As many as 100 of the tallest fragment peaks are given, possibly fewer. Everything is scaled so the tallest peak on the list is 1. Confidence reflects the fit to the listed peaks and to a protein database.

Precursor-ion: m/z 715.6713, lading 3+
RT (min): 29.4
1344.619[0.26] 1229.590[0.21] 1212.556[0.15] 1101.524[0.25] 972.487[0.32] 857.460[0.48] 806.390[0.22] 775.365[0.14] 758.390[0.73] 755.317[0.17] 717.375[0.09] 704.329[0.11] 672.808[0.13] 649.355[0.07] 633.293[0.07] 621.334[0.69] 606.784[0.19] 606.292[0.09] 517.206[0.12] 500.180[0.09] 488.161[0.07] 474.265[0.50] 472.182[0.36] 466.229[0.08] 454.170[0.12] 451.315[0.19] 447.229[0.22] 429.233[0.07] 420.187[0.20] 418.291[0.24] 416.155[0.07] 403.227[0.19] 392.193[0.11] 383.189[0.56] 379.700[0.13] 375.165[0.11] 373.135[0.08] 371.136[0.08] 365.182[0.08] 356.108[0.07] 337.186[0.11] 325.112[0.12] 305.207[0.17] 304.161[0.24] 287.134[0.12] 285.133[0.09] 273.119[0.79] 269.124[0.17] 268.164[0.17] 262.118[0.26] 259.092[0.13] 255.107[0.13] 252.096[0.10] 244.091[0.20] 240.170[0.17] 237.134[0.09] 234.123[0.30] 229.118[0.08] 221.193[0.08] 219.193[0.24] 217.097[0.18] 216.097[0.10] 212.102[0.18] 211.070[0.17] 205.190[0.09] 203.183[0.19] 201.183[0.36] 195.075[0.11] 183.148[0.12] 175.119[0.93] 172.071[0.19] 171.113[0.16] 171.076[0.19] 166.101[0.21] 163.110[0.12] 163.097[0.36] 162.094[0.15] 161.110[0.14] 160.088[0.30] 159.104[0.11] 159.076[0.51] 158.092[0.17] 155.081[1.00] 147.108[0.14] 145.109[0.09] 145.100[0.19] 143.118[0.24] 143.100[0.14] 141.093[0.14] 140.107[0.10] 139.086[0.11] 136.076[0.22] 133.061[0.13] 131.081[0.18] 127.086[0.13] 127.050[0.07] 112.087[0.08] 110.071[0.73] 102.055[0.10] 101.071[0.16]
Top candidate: TGNFNPGIDQEDVHFAVER
Reliability: 0.99
Modifications: none; Elemental formula: C93H137N27O32; Mass error: -0.1 ppm; Share of listed intensity explained: 64%; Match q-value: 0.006; Protein: Argininosuccinate lyase (argH, B0JXI2); Position in protein: 74-92
What each peak is: [(175.119, "y1"), (304.161, "y2"), (403.227, "y3"), (474.265, "y4"), (621.334, "y5"), (758.390, "y6"), (379.700, "y6 2+"), (857.460, "y7"), (429.233, "y7 2+"), (972.487, "y8"), (1101.524, "y9"), (1229.590, "y10"), (1344.619, "y11"), (672.808, "y11 2+"), (806.390, "y14 2+"), (159.076, "b2"), (273.119, "b3"), (420.187, "b4"), (158.092, "y1-NH3"), (287.134, "y2-NH3"), (1212.556, "y10-NH3"), (606.292, "y10-H2O 2+"), (606.784, "y10-NH3 2+"), (255.107, "b3-H2O"), (517.206, "b5-NH3"), (131.081, "a2"), (392.193, "a4"), (127.086, "int PG-CO"), (143.118, "int GI-CO"), (155.081, "int PG"), (171.113, "int GI"), (172.071, "int GN"), (212.102, "int NP"), (216.097, "int DQ-CO"), (229.118, "int ID"), (234.123, "int NF-CO"), (237.134, "int VH"), (244.091, "int DQ"), (262.118, "int NF"), (268.164, "int PGI"), (269.124, "int NPG"), (285.133, "int HF"), (373.135, "int DQE"), (383.189, "int PGID"), (488.161, "int DQED"), (101.071, "Q immonium"), (102.055, "E immonium"), (110.071, "H immonium"), (112.087, "R-NH3 immonium")]

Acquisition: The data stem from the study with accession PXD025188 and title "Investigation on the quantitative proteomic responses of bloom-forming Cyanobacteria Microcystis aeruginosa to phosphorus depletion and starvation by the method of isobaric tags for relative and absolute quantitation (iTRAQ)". The analysed material came from Microcystis aeruginosa. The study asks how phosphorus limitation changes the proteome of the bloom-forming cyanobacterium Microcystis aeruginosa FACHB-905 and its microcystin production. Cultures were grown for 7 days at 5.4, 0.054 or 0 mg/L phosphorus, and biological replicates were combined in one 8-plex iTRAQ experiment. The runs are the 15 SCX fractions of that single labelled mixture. Enzymatic digestion was performed using trypsin. Spectra were acquired by HCD fragmentation; the instrument was Q Exactive HF.